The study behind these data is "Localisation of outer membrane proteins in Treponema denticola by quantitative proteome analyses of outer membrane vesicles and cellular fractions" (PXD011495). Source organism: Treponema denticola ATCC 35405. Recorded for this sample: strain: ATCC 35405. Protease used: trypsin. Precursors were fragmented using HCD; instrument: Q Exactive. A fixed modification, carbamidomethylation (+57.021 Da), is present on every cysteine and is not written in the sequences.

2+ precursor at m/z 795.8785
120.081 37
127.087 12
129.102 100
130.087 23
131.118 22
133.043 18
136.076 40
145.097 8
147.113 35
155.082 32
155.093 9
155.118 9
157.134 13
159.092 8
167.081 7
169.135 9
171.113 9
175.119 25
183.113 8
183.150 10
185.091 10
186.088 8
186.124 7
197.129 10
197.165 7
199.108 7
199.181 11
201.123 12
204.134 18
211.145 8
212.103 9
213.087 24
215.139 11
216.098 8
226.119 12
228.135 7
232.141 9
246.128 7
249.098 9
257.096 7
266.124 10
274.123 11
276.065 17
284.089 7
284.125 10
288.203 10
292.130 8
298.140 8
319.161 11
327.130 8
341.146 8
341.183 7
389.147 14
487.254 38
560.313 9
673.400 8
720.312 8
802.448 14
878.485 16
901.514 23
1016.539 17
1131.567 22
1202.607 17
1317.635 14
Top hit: LCDAN(deam)DVELTNLGR (prob. 99%)
PTMs: deamidation on N5
Chemical formula: C64H107N19O26S
Calculated mass: 1589.7355 Da
Precursor mass error: +4.3 ppm
Explained intensity: 22%
Cleavages seen: 10 of 13
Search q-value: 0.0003
Source protein: Phosphoribosylformylglycinamidine synthase subunit PurL (purL, Q73N76)
Taxon: Treponema denticola
Precursor neutral mass: 1589.742 Da
Residues whose order the peaks leave open: L1-C2, T10-L12
Annotated peaks: 175.119: y1; 232.141: y2; 560.313: y5; 673.400: y6; 802.448: y7; 901.514: y8; 1016.539: y9; 1131.567: y10; 1202.607: y11; 1317.635: y12; 274.123: b2; 389.147: b3; 246.128: a2; 133.043: immonium C(cam)